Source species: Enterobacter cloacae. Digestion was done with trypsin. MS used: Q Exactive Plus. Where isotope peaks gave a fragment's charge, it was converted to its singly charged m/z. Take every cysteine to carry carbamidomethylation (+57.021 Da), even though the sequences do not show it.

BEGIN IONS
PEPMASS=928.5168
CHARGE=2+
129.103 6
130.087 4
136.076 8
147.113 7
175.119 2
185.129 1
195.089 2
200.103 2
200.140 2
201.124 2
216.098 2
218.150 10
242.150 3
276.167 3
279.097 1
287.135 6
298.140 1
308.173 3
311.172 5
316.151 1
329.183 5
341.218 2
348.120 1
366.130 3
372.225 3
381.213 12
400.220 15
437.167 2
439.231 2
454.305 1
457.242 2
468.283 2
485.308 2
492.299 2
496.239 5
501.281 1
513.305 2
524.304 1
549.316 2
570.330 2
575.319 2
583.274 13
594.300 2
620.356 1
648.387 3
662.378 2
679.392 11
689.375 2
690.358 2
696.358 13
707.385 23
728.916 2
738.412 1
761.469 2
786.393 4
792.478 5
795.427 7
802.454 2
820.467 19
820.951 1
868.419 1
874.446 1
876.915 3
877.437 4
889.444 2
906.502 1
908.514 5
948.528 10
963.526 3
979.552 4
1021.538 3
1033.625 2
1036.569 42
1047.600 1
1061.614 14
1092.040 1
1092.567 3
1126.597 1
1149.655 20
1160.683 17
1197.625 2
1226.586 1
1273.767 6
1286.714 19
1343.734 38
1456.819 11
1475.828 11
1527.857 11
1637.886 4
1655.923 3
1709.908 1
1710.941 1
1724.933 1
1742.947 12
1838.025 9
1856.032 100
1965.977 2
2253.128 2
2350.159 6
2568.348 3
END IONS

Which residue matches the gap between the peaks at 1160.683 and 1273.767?
Peak-to-peak difference 113.084; matches leucine or isoleucine (L/I), residue mass 113.084.

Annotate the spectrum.
m/z 147.113: y1 +K
m/z 218.150: y2 +A
m/z 381.213: y3 +Y
m/z 496.239: y4 +D
m/z 583.274: y5 +S
m/z 696.358: y6 +L
m/z 795.427: y7 +V
m/z 908.514: y8 +L
m/z 979.552: y9 +A
m/z 1036.569: y10 +G
m/z 1149.655: y11 +I
m/z 1286.714: y12 +H
m/z 1343.734: y13 +G
m/z 1456.819: y14 +L
m/z 728.916: y14^2+
m/z 1527.857: y15 +A
m/z 1655.923: y16 +Q
m/z 1742.947: y17 +S
m/z 201.124: b2 +IS
m/z 329.183: b3 +Q
m/z 400.220: b4 +A
m/z 513.305: b5 +L
m/z 570.330: b6 +G
m/z 707.385: b7 +H
m/z 820.467: b8 +I
m/z 948.528: b10 +GA
m/z 1061.614: b11 +L
m/z 1160.683: b12 +V
m/z 1273.767: b13 +L
m/z 1475.828: b15 +SD
m/z 738.412: b15^2+
m/z 129.103: y1-H2O
m/z 130.087: y1-NH3
m/z 200.140: y2-H2O
m/z 1724.933: y17-H2O
m/z 311.172: b3-H2O
m/z 689.375: b7-H2O
m/z 690.358: b7-NH3
m/z 802.454: b8-H2O
m/z 372.225: a4
m/z 485.308: a5
m/z 679.392: a7
m/z 792.478: a8
m/z 1033.625: a11
m/z 1856.032: parent
m/z 185.129: internal AL
m/z 195.089: internal GH
m/z 200.103: internal QA
m/z 216.098: internal SQ
m/z 242.150: internal ALG
m/z 279.097: internal DY
m/z 287.135: internal SQA
m/z 298.140: internal LSD-H2O
m/z 308.173: internal LGH
m/z 316.151: internal LSD
m/z 341.218: internal GALV
m/z 348.120: internal SDY-H2O
m/z 366.130: internal SDY
m/z 437.167: internal SDYA
m/z 136.076: imm(Y)

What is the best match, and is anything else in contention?
ISQALGHIGALVLSDYAK (almost certain, 99%)

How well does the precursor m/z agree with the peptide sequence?
The m/z should be 928.5175 in theory, so the error is -0.7 ppm.